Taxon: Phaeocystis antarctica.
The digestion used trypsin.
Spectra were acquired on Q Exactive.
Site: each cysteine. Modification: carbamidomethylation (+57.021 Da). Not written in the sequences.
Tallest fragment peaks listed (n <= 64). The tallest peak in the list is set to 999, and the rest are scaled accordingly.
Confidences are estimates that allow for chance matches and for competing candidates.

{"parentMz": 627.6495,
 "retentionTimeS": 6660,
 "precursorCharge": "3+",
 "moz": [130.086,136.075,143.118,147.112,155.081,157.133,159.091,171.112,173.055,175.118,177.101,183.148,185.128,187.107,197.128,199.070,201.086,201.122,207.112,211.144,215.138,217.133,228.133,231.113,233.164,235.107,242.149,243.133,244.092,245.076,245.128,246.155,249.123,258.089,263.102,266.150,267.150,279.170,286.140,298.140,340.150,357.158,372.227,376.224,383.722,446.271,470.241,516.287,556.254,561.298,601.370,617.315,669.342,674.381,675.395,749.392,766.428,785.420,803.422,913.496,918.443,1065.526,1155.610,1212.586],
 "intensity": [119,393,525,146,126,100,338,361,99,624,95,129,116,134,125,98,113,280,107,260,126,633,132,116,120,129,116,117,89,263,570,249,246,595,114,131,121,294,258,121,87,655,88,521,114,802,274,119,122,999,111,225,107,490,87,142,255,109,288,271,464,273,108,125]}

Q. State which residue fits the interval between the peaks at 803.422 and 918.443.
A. Gap of 115.021 observed, consistent with residue mass 115.027 for aspartate (D).

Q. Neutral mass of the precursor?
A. The neutral mass is 1879.927 Da, from (m/z − 1.00728) × 3.

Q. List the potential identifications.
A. GAAPCVLFFDELDSIAR, 0.90

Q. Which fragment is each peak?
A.
- y1, 175.118
- y2, 246.155
- internal PCV, 357.158
- y4, 446.271
- internal PCVL, 470.241
- b6, 556.254
- y5, 561.298
- b7, 669.342
- y6, 674.381
- y7-H2O, 785.420
- y7, 803.422
- y8, 918.443
- y9, 1065.526
- y10, 1212.586

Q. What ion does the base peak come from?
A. The signal at m/z 561.298 corresponds to y5, namely the last 5 residues (DSIAR), charge 1+.